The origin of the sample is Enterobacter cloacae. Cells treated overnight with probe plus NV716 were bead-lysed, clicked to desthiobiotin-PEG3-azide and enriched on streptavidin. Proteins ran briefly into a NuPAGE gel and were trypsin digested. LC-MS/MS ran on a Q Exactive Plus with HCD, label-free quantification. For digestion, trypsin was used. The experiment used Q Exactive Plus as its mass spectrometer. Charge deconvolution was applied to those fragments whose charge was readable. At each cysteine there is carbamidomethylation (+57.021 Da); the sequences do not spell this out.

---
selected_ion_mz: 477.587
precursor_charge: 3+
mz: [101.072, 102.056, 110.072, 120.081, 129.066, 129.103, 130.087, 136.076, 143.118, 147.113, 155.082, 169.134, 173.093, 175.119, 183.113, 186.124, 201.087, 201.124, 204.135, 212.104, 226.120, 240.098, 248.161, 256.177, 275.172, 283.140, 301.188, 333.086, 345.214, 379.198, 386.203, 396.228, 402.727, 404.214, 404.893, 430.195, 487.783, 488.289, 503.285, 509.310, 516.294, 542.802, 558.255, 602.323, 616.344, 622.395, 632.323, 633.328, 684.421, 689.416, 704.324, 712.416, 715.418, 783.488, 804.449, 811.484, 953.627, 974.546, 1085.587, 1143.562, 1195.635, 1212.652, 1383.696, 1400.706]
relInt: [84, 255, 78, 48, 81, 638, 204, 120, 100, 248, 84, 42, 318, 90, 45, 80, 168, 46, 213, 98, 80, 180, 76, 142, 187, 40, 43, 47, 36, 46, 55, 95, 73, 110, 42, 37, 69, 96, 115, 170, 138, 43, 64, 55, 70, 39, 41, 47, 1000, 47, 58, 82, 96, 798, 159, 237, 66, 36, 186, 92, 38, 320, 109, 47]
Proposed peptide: AEQQGIDAEKLTK
Assignment confidence: confident, 99%
PTMs: none; Molecular formula: C60H103N17O23; Share of listed intensity explained: 34%; Precursor neutral mass: 1429.739 Da; Order taken from the database: A1-E2, G5-I6, A8-L11
Fragment ions: imm Q = 101.072; imm E = 102.056; y1-H2O = 129.103; y1-NH3 = 130.087; y1 = 147.113; a2 = 173.093; b2 = 201.087; y2 = 248.161; y6^2+ = 345.214; y7^2+ = 402.727; y9^2+ = 487.783; y10-H2O^2+ = 542.802; y6 = 689.416; y7 = 804.449; y9 = 974.546; y10-NH3 = 1085.587; y11-H2O = 1212.652